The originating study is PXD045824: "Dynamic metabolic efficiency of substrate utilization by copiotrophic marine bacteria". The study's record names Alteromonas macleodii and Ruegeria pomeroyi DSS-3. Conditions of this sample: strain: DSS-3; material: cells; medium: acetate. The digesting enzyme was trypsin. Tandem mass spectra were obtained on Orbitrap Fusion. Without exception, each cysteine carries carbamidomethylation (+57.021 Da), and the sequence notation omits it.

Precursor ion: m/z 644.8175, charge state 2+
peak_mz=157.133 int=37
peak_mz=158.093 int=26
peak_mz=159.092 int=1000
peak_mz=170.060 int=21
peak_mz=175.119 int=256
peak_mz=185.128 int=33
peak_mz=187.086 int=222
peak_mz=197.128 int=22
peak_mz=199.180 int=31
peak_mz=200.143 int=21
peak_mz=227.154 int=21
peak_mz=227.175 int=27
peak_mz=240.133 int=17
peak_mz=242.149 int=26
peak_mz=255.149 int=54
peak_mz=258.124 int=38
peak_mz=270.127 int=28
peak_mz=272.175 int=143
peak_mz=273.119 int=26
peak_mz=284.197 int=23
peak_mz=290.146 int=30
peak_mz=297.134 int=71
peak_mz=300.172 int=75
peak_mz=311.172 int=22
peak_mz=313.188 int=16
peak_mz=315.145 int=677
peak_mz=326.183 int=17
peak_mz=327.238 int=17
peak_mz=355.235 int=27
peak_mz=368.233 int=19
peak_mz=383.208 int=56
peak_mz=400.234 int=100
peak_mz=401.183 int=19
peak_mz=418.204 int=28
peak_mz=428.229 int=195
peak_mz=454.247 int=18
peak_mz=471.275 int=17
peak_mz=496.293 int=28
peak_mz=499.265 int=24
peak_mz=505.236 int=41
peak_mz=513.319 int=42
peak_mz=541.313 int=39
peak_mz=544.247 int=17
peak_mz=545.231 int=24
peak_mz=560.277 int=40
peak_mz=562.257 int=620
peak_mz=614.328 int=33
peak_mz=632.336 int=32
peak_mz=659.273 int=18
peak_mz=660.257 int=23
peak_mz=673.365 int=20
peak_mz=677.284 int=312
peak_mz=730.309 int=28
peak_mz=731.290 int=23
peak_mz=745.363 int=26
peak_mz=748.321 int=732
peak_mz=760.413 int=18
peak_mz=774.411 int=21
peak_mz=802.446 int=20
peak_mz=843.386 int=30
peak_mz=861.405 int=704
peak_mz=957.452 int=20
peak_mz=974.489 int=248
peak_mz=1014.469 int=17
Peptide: GAWLLADGSQDR
Est. probability: 99%
PTMs: none; Elemental formula: C55H85N17O19; Monoisotopic mass: 1287.6208 Da; Mass error: -0.2 ppm; Share of listed intensity explained: 85%; Organism: Ruegeria pomeroyi; Precursor neutral mass: 1287.620 Da
Fragment ions: {"LA-28 internal": 157.133, "y1-17": 158.093, "imm(W)": 159.092, "y1": 175.119, "LA internal": 185.128, "LL-28 internal": 199.180, "LL internal": 227.175, "AW internal": 258.124, "WL-28 internal": 272.175, "y2-17": 273.119, "y2": 290.146, "b3-18": 297.134, "WL internal": 300.172, "b3": 315.145, "a4": 400.234, "y3": 418.204, "b4": 428.229, "y4": 505.236, "a5": 513.319, "b5": 541.313, "y5-18": 544.247, "y5-17": 545.231, "y5": 562.257, "y6-18": 659.273, "y6-17": 660.257, "y6": 677.284, "y7-18": 730.309, "y7-17": 731.290, "y7": 748.321, "y8": 861.405, "y9": 974.489}